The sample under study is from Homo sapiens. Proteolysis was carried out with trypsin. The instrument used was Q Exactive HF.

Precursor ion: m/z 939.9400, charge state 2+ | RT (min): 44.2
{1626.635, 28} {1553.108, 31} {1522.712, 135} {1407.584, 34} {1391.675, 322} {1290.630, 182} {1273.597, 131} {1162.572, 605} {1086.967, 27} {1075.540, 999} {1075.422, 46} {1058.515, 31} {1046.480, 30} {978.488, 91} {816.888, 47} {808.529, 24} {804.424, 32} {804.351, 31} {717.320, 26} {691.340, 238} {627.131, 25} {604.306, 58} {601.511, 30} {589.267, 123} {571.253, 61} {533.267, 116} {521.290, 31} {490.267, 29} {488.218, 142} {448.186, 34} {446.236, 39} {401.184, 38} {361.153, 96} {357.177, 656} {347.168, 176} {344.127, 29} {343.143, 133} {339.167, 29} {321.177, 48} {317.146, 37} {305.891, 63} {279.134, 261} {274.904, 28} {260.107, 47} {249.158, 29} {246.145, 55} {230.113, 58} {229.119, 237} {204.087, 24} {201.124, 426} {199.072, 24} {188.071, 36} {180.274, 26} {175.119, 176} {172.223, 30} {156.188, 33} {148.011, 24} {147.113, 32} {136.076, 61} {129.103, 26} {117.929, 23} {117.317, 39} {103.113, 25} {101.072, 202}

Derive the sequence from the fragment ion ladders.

Neutral precursor mass: 1877.865 Da, from m/z 939.9400 at charge 2+.

y fragments, read from the C-terminus, starting with one water and one proton (19.018):
y1 175.119: +156.101 = R
y3 347.168: +172.049 = a gap (could be D + G, in either order)
y4 446.236: +99.068 = V
y5 533.267: +87.031 = S
y6 604.306: +71.039 = A
y7 691.340: +87.034 = S
y8 804.424: +113.084 = L/I
y10 978.488: +174.064 = a gap (could be A + C, or S + S, in either order)
y11 1075.540: +97.052 = P
y12 1162.572: +87.032 = S
y13 1290.630: +128.058 = Q
y14 1391.675: +101.045 = T
y15 1522.712: +131.037 = M
How far from the last y ion to MH+? 356.16 = an open gap

b-ion ladder, read starting at the N-terminus, from a single proton (1.007):
b2 229.119: +228.112 = a gap (could be D + L/I, or E + V, or M + P, in either order)
b3 357.177: +128.058 = Q
b4 488.218: +131.041 = M
b5 589.267: +101.049 = T
b6 717.320: +128.053 = Q
b7 804.351: +87.031 = S

Sequence with mass gaps: [228.112]QMTQSP[174.064]LSASV[172.049]R. Mass does not tell L from I, so L stands for either.

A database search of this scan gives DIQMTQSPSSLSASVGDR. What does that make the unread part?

228.112 Da is DI, whose residues add up to 228.111.
174.064 Da is SS, whose residues add up to 174.064.
172.049 Da is GD, whose residues add up to 172.048.
Calculated mass 1877.879 Da; observed 1877.865 Da.

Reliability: 0.99
Assigned peaks:
175.119  y1
347.168  y3
446.236  y4
533.267  y5
604.306  y6
691.340  y7
804.424  y8
978.488  y10
1075.540  y11
1162.572  y12
1290.630  y13
1391.675  y14
1522.712  y15
229.119  b2
357.177  b3
488.218  b4
589.267  b5
717.320  b6
804.351  b7
1058.515  y11-17
1273.597  y13-17
816.888  y16-18^2
339.167  b3-18
571.253  b5-18
201.124  a2
230.113  internal TQ
260.107  internal QM
317.146  internal TQS
343.143  internal QMT-18
361.153  internal QMT
448.186  internal MTQS
101.072  imm(Q)